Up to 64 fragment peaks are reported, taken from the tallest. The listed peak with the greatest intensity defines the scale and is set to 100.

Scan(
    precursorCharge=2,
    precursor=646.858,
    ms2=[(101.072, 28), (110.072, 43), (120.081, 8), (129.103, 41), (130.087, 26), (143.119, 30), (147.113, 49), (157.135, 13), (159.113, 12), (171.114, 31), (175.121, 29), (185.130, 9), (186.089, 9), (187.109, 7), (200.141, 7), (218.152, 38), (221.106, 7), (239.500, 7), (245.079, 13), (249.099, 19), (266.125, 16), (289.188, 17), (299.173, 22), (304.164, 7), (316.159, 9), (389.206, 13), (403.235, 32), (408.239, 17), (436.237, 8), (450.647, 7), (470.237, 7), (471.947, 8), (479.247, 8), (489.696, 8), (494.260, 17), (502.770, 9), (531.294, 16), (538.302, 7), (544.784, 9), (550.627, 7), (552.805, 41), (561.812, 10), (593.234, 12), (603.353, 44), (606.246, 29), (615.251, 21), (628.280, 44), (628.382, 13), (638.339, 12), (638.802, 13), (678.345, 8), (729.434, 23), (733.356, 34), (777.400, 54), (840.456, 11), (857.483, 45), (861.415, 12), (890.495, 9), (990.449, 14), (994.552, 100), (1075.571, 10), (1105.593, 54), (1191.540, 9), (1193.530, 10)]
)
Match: AVQHQNVINAAK (99%)
Mods: none; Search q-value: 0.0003
Assigned peaks: 147.113 = y1, 218.152 = y2, 289.188 = y3, 403.235 = y4, 729.434 = y7, 857.483 = y8, 994.552 = y9, 561.812 = y10 2+, 171.114 = b2, 299.173 = b3, 436.237 = b4, 678.345 = b6, 777.400 = b7, 389.206 = b7 2+, 890.495 = b8, 502.770 = b9 2+, 1075.571 = b10, 129.103 = y1-H2O, 130.087 = y1-NH3, 200.141 = y2-H2O, 840.456 = y8-NH3, 1105.593 = y10-NH3, 494.260 = b9-NH3 2+, 143.119 = a2, 408.239 = a4, 638.339 = prec-NH3 2+, 186.089 = internal NA, 266.125 = internal QH, 101.072 = immonium Q, 110.072 = immonium H

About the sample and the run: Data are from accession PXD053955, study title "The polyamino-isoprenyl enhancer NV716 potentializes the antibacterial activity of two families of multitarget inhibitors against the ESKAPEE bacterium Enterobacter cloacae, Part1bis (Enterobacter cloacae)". The biological source of the sample is Enterobacter cloacae. Sample conditions: strain: ATCC 23355; material: cell lysate; extract: streptavidin enrichment of click-labelled proteins. Protease used: trypsin. MS instrument: Q Exactive Plus. Fragments with a clear isotope pattern were recalculated as singly charged ions.